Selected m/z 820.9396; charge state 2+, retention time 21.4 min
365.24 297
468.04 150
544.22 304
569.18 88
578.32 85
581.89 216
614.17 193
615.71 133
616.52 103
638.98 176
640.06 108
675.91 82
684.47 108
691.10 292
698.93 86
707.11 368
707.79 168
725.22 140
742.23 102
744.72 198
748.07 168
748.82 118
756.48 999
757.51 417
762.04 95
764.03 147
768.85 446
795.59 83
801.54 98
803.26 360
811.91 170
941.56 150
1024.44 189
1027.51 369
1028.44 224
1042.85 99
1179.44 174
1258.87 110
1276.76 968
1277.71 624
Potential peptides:
1) GAVHPHTAQQPQELK (confident, 99%)
Modified residues: none
Elemental formula: C71H113N23O22
Precursor mass error: +13.2 ppm
Explained intensity: 38%
Backbone bonds with an ion: 5 of 14
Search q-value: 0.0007
Observed mass: 1639.865 Da
Peaks accounted for: [(614.17, "y5"), (742.23, "y6 +Q"), (941.56, "y8 +AQ"), (1179.44, "y10 +HT"), (1276.76, "y11 +P"), (638.98, "y11++"), (365.24, "b4"), (1027.51, "b10"), (748.07, "b14++ or y13-H2O++"), (811.91, "p-H2O++"), (1028.44, "b10 13C"), (1277.71, "y11 13C")]

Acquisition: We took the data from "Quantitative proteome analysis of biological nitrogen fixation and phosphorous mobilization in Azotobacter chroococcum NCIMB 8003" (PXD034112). Proteins were subjected to digestion with trypsin. Precursors were fragmented using CID; instrument: Orbitrap Fusion. Fragment masses are of low resolution, good to about 0.5 m/z.